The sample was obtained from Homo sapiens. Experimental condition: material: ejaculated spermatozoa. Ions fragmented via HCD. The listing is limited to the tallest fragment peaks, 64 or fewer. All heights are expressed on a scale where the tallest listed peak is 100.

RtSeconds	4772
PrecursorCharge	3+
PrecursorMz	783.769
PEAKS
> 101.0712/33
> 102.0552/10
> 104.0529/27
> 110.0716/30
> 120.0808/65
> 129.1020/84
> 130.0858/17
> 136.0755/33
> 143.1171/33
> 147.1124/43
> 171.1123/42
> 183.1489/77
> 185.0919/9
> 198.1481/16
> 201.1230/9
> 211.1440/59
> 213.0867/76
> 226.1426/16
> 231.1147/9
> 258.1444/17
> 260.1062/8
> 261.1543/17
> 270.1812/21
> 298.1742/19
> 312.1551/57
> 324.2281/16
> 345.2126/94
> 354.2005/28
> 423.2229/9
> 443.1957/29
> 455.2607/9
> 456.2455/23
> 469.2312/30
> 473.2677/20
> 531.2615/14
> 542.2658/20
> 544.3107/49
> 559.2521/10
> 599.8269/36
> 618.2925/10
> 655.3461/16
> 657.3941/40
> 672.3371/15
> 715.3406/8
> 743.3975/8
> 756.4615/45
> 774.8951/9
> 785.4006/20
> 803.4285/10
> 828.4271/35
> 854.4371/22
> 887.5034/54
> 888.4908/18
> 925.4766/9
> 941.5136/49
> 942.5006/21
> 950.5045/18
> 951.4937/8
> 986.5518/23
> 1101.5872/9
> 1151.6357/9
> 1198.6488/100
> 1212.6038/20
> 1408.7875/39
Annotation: 101.07 -> imm Q; 104.05 -> imm M; 129.10 -> y(1)-H2O; 130.09 -> y(1)-NH3; 143.12 -> a(2); 147.11 -> y(1); 171.11 -> b(2); 183.15 -> int PI-CO; 185.09 -> int SP; 211.14 -> int PI; 213.09 -> int PD; 231.11 -> int VM; 260.11 -> int VC(cam); 270.18 -> b(3); 298.17 -> int SPI; 312.16 -> int PDV; 324.23 -> int PIL; 345.21 -> y(3); 423.22 -> int PLPD; 443.20 -> int PDVM; 455.26 -> y(4)-H2O; 456.25 -> y(4)-NH3; 473.27 -> y(4); 531.26 -> b(5); 542.27 -> int PDVMV; 544.31 -> y(5); 599.83 -> y(11)^2+; 618.29 -> b(6); 655.35 -> int PDVMVL; 657.39 -> y(6); 715.34 -> b(7); 756.46 -> y(7); 828.43 -> b(8); 887.50 -> y(8); 941.51 -> b(9); 986.55 -> y(9); 1101.59 -> y(10); 1151.64 -> b(11); 1198.65 -> y(11); 1408.79 -> y(13)
Shortlist:
1. GIVC(cam)TSPILPLPDVMVLAQPTK (0.99)
Bond coverage: 17 of 21
Species: Homo sapiens
Precursor neutral mass: 2348.285 Da